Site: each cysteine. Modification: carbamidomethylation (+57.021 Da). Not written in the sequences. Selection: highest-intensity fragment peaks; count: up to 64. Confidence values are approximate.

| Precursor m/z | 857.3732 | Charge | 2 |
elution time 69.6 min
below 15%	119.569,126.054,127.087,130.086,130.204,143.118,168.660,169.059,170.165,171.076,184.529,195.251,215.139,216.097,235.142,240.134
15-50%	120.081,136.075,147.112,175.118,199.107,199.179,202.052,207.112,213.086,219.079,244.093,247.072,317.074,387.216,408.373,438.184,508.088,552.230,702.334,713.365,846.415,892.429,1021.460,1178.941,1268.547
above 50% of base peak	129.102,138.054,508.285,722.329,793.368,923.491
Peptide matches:
* AM(+15.99)LNSCEVAGLNCMK [99%]
Modified residues: oxidation on M2; Chemical formula: C67H116N20O24S4; Theoretical neutral mass: 1712.7354 Da; Intensity explained: 37%; Backbone bonds with an ion: 8 of 14; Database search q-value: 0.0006; Precursor neutral mass: 1712.732 Da; Order not fixed by the main ion series: A1-M2, L3-N4, S5-E7, G10-L11, C13-M14
Ions assigned: 147.112 (y1), 438.184 (y3), 552.230 (y4), 722.329 (y6), 793.368 (y7), 892.429 (y8), 1268.547 (y11), 219.079 (b2), 129.102 (y1-18), 130.086 (y1-17)

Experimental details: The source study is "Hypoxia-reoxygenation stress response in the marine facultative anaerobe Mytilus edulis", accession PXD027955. Organism(s): Mytilus edulis. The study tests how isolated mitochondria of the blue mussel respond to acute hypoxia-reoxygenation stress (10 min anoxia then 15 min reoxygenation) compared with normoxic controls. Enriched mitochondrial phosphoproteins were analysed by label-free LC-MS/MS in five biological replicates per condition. The sample: material: digestive gland mitochondria; extract: phosphoprotein enrichment; treatment: normoxic control. Enzymatic digestion was performed using trypsin. Run on Q Exactive.